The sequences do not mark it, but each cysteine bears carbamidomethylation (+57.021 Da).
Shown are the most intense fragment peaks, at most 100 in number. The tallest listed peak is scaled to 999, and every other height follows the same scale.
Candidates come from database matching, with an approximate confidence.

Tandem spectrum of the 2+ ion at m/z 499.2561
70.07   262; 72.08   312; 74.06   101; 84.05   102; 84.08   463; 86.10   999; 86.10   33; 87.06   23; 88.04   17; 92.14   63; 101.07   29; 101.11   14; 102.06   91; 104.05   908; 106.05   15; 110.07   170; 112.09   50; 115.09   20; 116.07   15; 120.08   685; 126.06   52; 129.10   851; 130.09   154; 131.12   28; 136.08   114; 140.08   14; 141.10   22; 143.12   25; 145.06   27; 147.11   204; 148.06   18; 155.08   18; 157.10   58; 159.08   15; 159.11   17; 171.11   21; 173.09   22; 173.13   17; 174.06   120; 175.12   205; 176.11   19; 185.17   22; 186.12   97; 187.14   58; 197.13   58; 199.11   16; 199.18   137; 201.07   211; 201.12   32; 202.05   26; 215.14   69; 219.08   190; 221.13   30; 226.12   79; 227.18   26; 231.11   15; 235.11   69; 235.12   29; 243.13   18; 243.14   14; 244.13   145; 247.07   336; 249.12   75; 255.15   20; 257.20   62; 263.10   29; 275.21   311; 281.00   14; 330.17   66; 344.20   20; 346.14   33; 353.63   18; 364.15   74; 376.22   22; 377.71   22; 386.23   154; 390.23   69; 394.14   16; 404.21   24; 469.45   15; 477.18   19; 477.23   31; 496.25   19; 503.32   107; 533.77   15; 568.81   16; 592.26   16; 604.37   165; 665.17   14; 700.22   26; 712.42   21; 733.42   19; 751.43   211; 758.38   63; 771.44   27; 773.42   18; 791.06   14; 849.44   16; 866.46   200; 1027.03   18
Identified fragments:
  147.11 y1 +K
  275.21 y2 +K
  390.23 y3 +D
  503.32 y4 +L
  604.37 y5 +T
  751.43 y6 +F
  376.22 y6^2
  866.46 y7 +D
  247.07 b2 +MD
  394.14 b3 +F
  129.10 y1-H2O
  130.09 y1-NH3
  257.20 y2-H2O
  733.42 y6-H2O
  849.44 y7-NH3
  477.18 b4-H2O
  219.08 a2
  187.14 internal-TL-CO
  197.13 internal-TL-H2O
  215.14 internal-TL
  221.13 internal-FT-CO
  231.11 internal-FT-H2O
  235.11 internal-DF-CO
  244.13 internal-DK
  249.12 internal-FT
  263.10 internal-DF
  330.17 internal-TLD
  346.14 internal-DFT-H2O
  364.15 internal-DFT
  477.23 internal-DFTL
  74.06 imm. T
  84.08 imm. K-NH3
  86.10 imm. L/I
  88.04 imm. D
  101.11 imm. K
  104.05 imm. M
  120.08 imm. F
Peptide candidates:
  MDFTLDKK (confident)
Modified residues: none
Elemental formula: C44H72N10O14S
Error: +2.6 ppm
Species: Roseburia intestinalis
Precursor neutral mass: 996.498 Da

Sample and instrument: Species of origin: Roseburia intestinalis L1-82. Sample details: strain: L1-82; genome: PRJNA30005; medium: YCFA with 0.5% acetylated galactoglucomannan; time: mid-exponential phase. The enzyme used for digestion was trypsin. For these measurements the instrument was Q Exactive and fragmentation was done by HCD.